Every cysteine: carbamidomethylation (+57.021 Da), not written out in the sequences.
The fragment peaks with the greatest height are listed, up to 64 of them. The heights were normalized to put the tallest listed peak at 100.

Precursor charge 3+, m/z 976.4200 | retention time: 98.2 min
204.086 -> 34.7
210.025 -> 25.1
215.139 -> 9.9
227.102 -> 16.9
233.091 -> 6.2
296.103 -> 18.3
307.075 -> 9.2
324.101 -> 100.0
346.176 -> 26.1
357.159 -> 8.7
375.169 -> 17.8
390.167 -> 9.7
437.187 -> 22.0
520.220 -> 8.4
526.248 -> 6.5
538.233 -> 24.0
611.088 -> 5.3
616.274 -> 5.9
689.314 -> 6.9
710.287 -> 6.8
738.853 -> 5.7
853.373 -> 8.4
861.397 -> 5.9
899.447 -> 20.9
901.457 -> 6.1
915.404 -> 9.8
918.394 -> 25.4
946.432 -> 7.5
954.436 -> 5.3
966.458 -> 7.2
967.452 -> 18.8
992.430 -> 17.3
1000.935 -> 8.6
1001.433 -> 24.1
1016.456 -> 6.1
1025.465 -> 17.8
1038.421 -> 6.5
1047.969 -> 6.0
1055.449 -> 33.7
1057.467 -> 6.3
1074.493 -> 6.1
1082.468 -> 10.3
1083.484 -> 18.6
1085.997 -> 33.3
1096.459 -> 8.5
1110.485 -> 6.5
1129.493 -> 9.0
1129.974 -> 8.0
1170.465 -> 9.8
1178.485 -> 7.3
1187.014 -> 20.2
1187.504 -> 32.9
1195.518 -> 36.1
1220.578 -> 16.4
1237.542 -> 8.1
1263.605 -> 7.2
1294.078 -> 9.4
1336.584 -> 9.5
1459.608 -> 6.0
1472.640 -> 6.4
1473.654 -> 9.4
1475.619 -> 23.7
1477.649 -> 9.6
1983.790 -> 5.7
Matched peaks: 710.287 y5, 918.394 y7, 1055.449 y8, 1170.465 y9, 1475.619 y12, 1000.935 y17 2+, 1082.468 y18 2+, 1195.518 y20 2+, 324.101 b2, 437.187 b3, 538.233 b4, 1038.421 y8-NH3, 992.430 y17-NH3 2+, 1187.014 y20-NH3 2+, 1237.542 y21-NH3 2+, 1294.078 y22-NH3 2+, 520.220 b4-H2O, 296.103 a2, 215.139 LT internal, 227.102 PE internal, 357.159 CLT-H2O internal, 375.169 CLT internal, 390.167 PEY internal, 526.248 PELGE internal
Peptide: YCLTPEYPELGEPAHN(+0.98)HHAHNYYN, probability 0.90
PTMs: deamidation on N16; Calculated mass: 2926.2405 Da; Error: -0.8 ppm; Cleavages seen: 10 of 23; From protein: Calponin-1 (CNN1, P51911); Protein's organism: Homo sapiens; Precursor neutral mass: 2926.238 Da; Order not fixed by the main ion series: Y1-C2, P5-E6, P8-E12, P13-H15, H18-A19, H20-N24

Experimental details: The sample material stems from Homo sapiens. Conditions of this sample: material: saphenous vein tissue; clinical group: normal saphenous vein; extract: 4 M guanidine hydrochloride extract. MS/MS fragmentation: HCD.